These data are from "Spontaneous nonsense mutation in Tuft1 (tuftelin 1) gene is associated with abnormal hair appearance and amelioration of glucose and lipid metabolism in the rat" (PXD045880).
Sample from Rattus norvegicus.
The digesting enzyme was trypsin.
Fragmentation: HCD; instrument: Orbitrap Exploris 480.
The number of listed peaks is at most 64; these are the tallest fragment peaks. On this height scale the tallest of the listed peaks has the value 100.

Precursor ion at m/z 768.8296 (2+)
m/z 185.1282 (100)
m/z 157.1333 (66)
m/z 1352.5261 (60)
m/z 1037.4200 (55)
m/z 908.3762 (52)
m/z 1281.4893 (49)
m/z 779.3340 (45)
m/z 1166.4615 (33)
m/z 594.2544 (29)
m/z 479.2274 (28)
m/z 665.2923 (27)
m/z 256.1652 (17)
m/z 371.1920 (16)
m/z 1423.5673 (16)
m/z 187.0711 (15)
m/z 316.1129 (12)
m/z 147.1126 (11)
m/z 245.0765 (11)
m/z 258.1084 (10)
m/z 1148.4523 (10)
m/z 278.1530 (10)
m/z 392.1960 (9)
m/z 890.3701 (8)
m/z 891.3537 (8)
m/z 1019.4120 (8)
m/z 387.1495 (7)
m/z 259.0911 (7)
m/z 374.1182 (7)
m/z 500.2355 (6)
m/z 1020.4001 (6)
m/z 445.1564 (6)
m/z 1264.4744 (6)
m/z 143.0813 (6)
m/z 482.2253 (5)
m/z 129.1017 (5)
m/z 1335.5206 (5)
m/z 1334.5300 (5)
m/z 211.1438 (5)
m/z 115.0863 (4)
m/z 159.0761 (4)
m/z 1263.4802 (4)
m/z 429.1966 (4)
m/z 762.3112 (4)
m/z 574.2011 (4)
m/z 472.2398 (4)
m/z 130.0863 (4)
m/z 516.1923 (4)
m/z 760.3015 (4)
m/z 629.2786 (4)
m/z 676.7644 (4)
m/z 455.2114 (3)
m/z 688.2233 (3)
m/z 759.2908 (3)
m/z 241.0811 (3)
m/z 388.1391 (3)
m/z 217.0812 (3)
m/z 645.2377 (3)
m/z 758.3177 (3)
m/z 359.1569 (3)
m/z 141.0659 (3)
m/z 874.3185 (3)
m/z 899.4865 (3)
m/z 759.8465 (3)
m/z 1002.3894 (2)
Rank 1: LAADEEENADSNMK, 99%
Modified residues: none; Molecular formula: C60H97N17O28S; Matched intensity: 93%; Backbone bonds with an ion: 13 of 13; Protein match: Transferrin receptor protein 1 (Tfrc, Q99376); Protein positions: 40-53; Measured neutral mass: 1535.645 Da; Residues the ladder does not order: none
Peak labels: 185.1282 (b2), 157.1333 (a2), 1352.5261 (y12), 1037.4200 (y9), 908.3762 (y8), 1281.4893 (y11), 779.3340 (y7), 1166.4615 (y10), 594.2544 (y5), 479.2274 (y4), 665.2923 (y6), 256.1652 (b3), 371.1920 (b4), 1423.5673 (y13), 187.0711 (internal AD), 316.1129 (internal ADE), 147.1126 (y1), 245.0765 (internal DE), 258.1084 (internal AAD), 1148.4523 (y10-H2O), 278.1530 (y2), 392.1960 (y3), 890.3701 (y8-H2O), 891.3537 (y8-NH3), 1019.4120 (y9-H2O), 387.1495 (internal AADE), 259.0911 (internal EE), 374.1182 (internal DEE), 500.2355 (b5), 1020.4001 (y9-NH3), 445.1564 (internal ADEE), 1264.4744 (y11-H2O isotope), 143.0813 (internal AA), 482.2253 (b5-H2O), 129.1017 (y1-H2O), 115.0863 (internal AA-CO), 159.0761 (internal AD-CO), 1263.4802 (y11-H2O), 762.3112 (y7-NH3), 472.2398 (a5), 130.0863 (y1-NH3), 629.2786 (b6), 676.7644 (y12 2+), 241.0811 (internal EE-H2O), 217.0812 (internal DE-CO), 758.3177 (b7)